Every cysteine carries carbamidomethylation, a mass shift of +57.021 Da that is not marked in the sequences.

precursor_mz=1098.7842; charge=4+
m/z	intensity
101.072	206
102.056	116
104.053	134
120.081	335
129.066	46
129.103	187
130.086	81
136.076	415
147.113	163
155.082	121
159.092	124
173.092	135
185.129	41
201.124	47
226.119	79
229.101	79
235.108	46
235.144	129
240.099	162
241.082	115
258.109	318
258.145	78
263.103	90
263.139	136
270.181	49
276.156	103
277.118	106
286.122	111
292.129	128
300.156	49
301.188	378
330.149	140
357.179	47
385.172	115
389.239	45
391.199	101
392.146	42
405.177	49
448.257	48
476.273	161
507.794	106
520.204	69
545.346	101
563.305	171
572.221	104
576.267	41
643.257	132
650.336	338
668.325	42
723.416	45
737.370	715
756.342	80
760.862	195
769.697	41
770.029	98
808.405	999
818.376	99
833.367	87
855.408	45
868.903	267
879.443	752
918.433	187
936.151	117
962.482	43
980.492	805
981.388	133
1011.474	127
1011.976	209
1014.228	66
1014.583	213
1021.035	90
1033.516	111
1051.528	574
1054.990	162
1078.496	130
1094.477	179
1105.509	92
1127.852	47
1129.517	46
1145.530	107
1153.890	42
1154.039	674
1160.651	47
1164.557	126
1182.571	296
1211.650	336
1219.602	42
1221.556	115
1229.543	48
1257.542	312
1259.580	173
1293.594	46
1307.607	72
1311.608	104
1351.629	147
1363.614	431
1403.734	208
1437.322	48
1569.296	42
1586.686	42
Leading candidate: [+42.0106]-TTMAEREIVRDIKEKLCYVALDFEQEMATAASSSSLEK [fairly high]
Modifications: acetylation on the N-terminus
Calculated mass: 4391.1335 Da
Mass error: -5.9 ppm
Matched intensity: 53%
Cleavages seen: 13 of 37
Organism: Homo sapiens
Measured neutral mass: 4391.108 Da
Assigned peaks:
Imm-Q 101.072
Imm-E 102.056
Imm-M 104.053
Imm-F 120.081
y1-H2O 129.103
y1-NH3 130.086
Imm-Y 136.076
y1 147.113
int. AT-H2O 155.082
int. AT 173.092
int. AL 185.129
int. SL 201.124
int. DF-CO 235.108
int. YV-CO 235.144
int. EQ-H2O 240.099
int. EQ 258.109
y2-H2O 258.145
int. DF 263.103
int. YV 263.139
y2 276.156
int. FE 277.118
int. ALD 300.156
y3 389.239
int. DFE 392.146
int. FEQ 405.177
y4 476.273
int. DFEQ 520.204
y5 563.305
y6 650.336
y7 737.370
y8 808.405
y9 879.443
y10-H2O 962.482
y10 980.492
y11-H2O 1033.516
y11 1051.528
y12-H2O 1164.557
y12 1182.571
y13-H2O 1293.594
y13 1311.608

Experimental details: Sampled organism(s): Homo sapiens. Experimental condition: material: kidney tissue; method: LC-MS/MS, Q Exactive HF. Fragmentation = HCD.